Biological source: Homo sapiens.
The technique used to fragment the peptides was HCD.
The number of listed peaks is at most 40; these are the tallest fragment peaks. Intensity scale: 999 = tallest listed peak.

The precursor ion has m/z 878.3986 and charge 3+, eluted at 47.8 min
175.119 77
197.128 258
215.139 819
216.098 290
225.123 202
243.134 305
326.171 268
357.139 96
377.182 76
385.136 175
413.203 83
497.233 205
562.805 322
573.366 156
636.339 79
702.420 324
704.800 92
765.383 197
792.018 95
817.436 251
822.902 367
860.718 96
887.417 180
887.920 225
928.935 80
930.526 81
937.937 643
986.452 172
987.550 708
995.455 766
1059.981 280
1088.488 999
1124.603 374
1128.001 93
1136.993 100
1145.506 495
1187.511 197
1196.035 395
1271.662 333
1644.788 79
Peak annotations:
1088.49 → y19(2+)
215.14 → a2
995.46 → y17(2+)
987.55 → y9
937.94 → y16(2+)
1145.51 → y20(2+)
1196.04 → y21(2+)
1124.60 → y10
822.90 → y14(2+)
1271.66 → y11
702.42 → y6
562.81 → y10(2+)
243.13 → b2
216.10 → int(TN)
1059.98 → y18(2+)
326.17 → b3-H2O
817.44 → y7
887.92 → y15(2+) iso1
497.23 → b5-H2O
225.12 → b2-H2O
1187.51 → y21-NH3(2+)
765.38 → y13(2+)
887.42 → y15(2+)
986.45 → y17-H2O(2+)
573.37 → y5
1136.99 → y20-NH3(2+)
930.53 → y8
928.94 → y16-H2O(2+)
1644.79 → y14
636.34 → y11(2+)
175.12 → y1
Leading candidate: ELTNGEDTEDEEFHGLDEATLLR - 0.99
Theoretical neutral mass: 2632.1776 Da
Precursor error: -1.4 ppm
Explained intensity: 90%
Taxon: Homo sapiens
Order not fixed by the main ion series: E1-L2, A19-L22